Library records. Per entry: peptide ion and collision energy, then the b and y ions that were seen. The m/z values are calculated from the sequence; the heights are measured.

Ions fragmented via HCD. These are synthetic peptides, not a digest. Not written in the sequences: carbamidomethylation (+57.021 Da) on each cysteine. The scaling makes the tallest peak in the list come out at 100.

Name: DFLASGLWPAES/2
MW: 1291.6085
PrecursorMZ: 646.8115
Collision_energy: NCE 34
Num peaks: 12
106.050 21 y1
263.103 60 b2
306.130 4 y3
376.187 31 b3
403.182 100 y4
447.224 13 b4
534.256 5 b5
589.262 16 y5
591.277 18 b6
704.361 16 b7
890.441 12 b8
987.493 5 b9

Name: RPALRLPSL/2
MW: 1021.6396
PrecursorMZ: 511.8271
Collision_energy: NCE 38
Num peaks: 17
132.102 7 y1
219.134 8 y2
254.161 3 b2
297.695 38 b5 2+
316.187 36 y3
325.198 6 b3
354.237 6 b6 2+
402.764 3 b7 2+
429.271 6 y4
433.777 14 y8 2+
438.282 20 b4
446.280 17 b8 2+
585.372 5 y5
594.383 2 b5
698.456 12 y6
769.493 22 y7
866.546 100 y8

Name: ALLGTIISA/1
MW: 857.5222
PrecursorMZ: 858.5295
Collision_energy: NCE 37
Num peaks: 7
177.087 14 y2
185.128 100 b2
290.171 7 y3
298.213 69 b3
355.234 18 b4
456.282 44 b5
569.366 5 b6

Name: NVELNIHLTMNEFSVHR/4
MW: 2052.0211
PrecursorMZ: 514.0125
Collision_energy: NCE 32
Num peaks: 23
175.119 29 y1
214.119 21 b2
249.643 10 y4 2+
312.178 42 y2
323.177 11 y5 2+
343.161 4 b3
411.246 24 y3
444.720 6 y7 2+
495.254 8 y12 3+
498.278 100 y4
510.240 6 y8 2+
533.268 6 y13 3+
560.764 5 y9 2+
570.963 6 y14 3+
617.306 11 y10 2+
645.347 43 y5
685.835 20 y11 2+
774.389 14 y6
799.399 11 y13 2+
855.941 5 y14 2+
888.432 15 y7
920.462 4 y15 2+
1120.520 10 y9

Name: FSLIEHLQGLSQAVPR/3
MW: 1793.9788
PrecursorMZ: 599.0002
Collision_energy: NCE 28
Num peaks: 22
175.119 15 y1
235.108 48 b2
272.172 29 y2
329.188 12 y6 2+
371.240 19 y3
442.277 43 y4
513.274 15 b9 2+
569.816 7 b10 2+
570.336 44 y5
590.318 18 b5
603.341 22 y11 2+
613.332 8 b11 2+
657.368 48 y6
667.862 35 y12 2+
724.404 43 y13 2+
780.946 100 y14 2+
824.462 81 y15 2+
827.473 25 y8
840.461 11 b7
955.532 17 y9
1025.542 15 b9
1068.616 10 y10

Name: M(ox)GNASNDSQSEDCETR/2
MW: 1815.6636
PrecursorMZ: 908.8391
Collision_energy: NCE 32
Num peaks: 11
205.064 35 b2
276.167 28 y2
319.107 55 b3
565.240 46 y4
680.267 38 y5
809.309 36 y6
896.341 100 y7
1111.432 48 y9
1226.459 34 y10
1427.534 93 y12
1498.571 31 y13

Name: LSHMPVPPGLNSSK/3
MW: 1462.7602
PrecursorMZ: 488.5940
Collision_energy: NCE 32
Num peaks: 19
147.113 3 y1
201.123 3 b2
234.145 2 y2
235.115 1 b4 2+
283.641 7 b5 2+
303.166 1 y6 2+
321.177 3 y3
333.176 1 b6 2+
338.182 29 b3
351.693 26 y7 2+
381.702 5 b7 2+
400.219 91 y8 2+
435.220 11 y4
469.223 35 b4
566.276 22 b5
605.325 18 y6
665.344 40 b6
702.378 100 y7
799.431 31 y8

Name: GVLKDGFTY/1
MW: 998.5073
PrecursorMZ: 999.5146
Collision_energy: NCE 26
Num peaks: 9
270.181 15 b3
283.129 5 y2
398.276 11 b4
513.303 60 b5
570.325 26 b6
717.393 100 b7
730.341 61 y6
818.441 66 b8
843.425 51 y7

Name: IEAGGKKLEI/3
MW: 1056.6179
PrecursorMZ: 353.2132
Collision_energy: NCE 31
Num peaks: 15
132.102 83 y1
243.134 100 b2
261.145 9 y2
344.224 18 y6 2+
372.734 47 y7 2+
399.248 9 b8 2+
408.253 45 y8 2+
463.769 55 b9 2+
472.774 11 y9 2+
502.324 32 y4
630.419 9 y5
684.404 36 b7
687.440 13 y6
744.461 45 y7
815.499 9 y8